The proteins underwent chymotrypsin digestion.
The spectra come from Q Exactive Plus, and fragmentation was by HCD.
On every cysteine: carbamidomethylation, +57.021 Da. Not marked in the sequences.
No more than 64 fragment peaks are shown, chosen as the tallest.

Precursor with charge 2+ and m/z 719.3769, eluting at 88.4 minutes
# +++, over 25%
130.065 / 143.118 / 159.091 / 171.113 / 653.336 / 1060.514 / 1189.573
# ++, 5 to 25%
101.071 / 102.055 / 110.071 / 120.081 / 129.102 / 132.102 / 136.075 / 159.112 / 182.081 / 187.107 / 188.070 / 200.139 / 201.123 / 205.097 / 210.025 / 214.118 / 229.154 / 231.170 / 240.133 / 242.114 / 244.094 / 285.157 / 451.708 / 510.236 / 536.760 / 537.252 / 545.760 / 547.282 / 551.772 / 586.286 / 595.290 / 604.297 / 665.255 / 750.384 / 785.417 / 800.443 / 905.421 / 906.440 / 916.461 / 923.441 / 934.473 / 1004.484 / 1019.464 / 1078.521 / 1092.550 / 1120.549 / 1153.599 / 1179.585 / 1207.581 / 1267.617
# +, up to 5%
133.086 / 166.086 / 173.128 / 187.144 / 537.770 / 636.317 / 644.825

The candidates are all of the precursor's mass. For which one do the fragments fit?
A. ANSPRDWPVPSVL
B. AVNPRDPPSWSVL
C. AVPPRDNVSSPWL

Which one? B, AVNPRDPPSWSVL. Totals of matched b and y ions: 5 for A, 12 for B and 3 for C.

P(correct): 99%
Peak annotations:
ion	m/z
W immonium	159.091
b11-H2O	1189.573
b6	653.336
a2	143.118
b2	171.113
b9	934.473
int. SV	187.107
y2	231.170
b11	1207.581
int. SV-CO	159.112
y10	1153.599
b11-H2O++	595.290
b10	1120.549
y7	785.417
b3	285.157
a10	1092.550
b11++	604.297
b9-H2O	916.461
y1	132.102
a11	1179.585
b7	750.384
int. VN	214.118
b10-H2O++	551.772
b12-H2O++	644.825